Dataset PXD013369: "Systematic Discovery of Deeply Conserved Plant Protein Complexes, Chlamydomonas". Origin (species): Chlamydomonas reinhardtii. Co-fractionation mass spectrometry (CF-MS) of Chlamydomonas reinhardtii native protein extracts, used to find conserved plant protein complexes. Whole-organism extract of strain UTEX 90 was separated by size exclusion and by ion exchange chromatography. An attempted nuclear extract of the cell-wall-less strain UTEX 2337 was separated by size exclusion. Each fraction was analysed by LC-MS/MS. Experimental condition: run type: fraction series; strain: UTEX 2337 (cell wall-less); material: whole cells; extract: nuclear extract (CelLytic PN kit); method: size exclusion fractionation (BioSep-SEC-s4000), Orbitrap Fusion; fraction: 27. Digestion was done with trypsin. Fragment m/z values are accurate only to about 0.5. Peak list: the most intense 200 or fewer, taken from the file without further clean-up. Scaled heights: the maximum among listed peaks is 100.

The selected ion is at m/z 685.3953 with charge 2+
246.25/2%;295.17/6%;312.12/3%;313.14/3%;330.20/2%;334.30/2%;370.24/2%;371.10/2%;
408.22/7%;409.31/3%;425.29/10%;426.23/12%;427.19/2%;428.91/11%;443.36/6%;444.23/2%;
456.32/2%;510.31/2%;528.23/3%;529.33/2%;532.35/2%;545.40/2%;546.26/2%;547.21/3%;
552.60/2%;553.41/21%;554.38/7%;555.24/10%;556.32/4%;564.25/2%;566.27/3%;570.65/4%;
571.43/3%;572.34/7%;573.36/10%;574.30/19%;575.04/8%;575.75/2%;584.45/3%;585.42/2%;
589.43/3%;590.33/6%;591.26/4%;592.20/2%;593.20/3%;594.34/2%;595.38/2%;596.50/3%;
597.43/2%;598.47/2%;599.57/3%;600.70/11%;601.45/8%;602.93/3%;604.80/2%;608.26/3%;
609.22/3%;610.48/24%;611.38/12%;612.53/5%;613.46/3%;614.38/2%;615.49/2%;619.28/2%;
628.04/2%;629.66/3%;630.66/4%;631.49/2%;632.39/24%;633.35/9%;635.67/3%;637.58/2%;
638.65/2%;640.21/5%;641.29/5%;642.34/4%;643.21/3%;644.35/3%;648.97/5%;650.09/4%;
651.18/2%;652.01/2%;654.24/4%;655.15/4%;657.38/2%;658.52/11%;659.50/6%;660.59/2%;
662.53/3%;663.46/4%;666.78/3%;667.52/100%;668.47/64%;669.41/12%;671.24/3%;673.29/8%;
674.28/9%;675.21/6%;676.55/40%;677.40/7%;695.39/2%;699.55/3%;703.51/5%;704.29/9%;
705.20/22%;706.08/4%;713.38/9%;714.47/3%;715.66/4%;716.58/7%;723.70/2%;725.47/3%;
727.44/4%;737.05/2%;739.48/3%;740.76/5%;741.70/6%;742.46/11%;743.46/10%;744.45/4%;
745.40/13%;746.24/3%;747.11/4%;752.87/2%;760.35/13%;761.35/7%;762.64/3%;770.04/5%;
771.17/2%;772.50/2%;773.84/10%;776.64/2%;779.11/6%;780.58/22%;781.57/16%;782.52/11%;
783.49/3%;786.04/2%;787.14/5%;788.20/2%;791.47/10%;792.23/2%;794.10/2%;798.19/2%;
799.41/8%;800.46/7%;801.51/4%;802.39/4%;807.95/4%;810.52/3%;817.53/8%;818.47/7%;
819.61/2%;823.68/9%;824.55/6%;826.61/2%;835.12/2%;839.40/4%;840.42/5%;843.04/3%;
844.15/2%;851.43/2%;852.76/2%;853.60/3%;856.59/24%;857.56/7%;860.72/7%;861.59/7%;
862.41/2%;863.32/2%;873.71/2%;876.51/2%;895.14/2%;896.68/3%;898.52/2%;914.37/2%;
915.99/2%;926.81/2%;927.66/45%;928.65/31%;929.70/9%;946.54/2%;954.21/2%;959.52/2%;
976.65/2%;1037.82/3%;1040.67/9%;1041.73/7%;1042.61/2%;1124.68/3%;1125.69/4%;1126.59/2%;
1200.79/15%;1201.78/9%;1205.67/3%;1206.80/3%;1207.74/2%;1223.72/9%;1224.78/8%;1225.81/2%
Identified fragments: 667.52 y7, 927.66 y9, 676.55 precursor-H2O 2+, 928.65 y9 M+1, 610.48 y6, 780.58 y8, 553.41 y5, 760.35 b8, 611.38 y6 M+1, 426.23 b5-NH3, 742.46 b8-H2O, 573.36 b6-NH3, 425.29 b5-H2O, 1223.72 b13, 1040.67 y10, 1224.78 b13 M+1, 817.53 b9, 554.38 y5 M+1, 572.34 b6-H2O, 761.35 b8 M+1, 1041.73 y10 M+1, 443.36 b5, 590.33 b6, 703.51 b7, 1124.68 b12, 456.32 y4, 427.19 b5-NH3 M+1, 246.25 y2, 444.23 b5 M+1
Sequence: GNGTIFLGGPPLVK [very high]
Mods: none; Chemical formula: C64H104N16O17; Precursor error: -0.4 ppm; Cleavages seen: 9 of 13; Protein match: methylcrotonoyl-CoA carboxylase (CHLRE_03g181200v5, A0A2K3DXT5); Organism: Chlamydomonas reinhardtii; Order not shown by the fragments: G1-T4, P11-L12